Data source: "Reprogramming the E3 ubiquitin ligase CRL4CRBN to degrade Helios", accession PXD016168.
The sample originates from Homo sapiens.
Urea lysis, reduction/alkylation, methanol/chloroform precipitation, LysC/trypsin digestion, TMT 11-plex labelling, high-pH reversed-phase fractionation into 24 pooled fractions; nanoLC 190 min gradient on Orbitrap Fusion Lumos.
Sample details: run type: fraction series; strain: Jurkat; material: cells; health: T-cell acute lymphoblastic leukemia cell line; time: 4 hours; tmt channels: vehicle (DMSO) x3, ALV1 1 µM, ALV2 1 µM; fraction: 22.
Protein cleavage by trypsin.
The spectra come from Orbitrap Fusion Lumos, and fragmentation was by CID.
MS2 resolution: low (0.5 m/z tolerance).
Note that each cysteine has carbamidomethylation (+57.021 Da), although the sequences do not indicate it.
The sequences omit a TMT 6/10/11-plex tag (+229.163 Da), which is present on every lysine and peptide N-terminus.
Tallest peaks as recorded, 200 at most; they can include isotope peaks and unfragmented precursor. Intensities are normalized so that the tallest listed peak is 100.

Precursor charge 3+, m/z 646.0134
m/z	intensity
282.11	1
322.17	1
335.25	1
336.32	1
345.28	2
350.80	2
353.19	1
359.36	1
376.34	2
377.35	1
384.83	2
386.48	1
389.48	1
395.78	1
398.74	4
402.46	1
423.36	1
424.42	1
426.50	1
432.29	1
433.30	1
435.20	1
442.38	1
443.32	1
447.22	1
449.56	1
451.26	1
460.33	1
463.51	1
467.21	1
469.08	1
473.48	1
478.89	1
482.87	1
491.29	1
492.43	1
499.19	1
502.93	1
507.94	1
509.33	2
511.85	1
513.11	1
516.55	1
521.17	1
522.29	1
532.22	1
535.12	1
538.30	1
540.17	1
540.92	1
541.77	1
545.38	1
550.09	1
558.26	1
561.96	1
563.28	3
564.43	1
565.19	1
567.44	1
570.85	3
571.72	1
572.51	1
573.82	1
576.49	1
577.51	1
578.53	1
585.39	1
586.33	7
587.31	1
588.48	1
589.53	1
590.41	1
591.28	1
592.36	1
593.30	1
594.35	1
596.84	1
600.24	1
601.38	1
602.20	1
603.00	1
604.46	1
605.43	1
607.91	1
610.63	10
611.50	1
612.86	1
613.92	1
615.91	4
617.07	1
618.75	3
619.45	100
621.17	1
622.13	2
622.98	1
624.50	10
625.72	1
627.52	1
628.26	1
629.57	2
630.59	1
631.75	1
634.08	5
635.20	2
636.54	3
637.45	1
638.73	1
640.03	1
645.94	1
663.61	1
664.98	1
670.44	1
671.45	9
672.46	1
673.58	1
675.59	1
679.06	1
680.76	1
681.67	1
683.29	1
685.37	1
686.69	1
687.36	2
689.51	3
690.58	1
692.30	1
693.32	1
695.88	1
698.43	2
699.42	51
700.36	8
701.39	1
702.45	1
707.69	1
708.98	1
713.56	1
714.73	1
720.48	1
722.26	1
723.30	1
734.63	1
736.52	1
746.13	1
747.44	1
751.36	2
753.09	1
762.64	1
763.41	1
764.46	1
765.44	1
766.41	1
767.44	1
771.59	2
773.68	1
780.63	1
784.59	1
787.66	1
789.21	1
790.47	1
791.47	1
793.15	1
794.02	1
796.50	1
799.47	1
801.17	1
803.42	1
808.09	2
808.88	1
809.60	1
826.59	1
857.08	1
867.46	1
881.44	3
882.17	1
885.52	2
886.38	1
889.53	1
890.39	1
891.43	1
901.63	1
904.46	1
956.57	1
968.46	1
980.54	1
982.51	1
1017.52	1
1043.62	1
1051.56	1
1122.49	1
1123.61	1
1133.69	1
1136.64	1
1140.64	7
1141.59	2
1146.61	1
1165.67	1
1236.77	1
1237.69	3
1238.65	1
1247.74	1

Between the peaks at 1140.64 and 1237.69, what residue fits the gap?
The observed gap, 97.05, agrees with the residue mass of proline (P), 97.05.

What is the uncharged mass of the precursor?
Take the m/z, subtract 1.00728, multiply what remains by 3, and you get 1935.018 Da.

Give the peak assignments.
b1 at 345.28, b6²⁺ at 398.74, y4 at 563.28, y4 isotope at 564.43, y10²⁺ at 570.85, b4 at 586.33, b4 isotope at 587.31, y11-H2O²⁺ or b11-NH3²⁺ at 610.63, y11²⁺ at 619.45, a5 at 671.45, b5 at 699.42, b13²⁺ at 751.36, b14²⁺ at 808.09, b15²⁺ at 881.44, y7 at 885.52, y7 isotope at 886.38, y10 at 1140.64, y10 isotope at 1141.59, y11 at 1237.69, y11 isotope at 1238.65

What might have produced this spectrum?
DSPGIPPSANAHQLFR, 0.99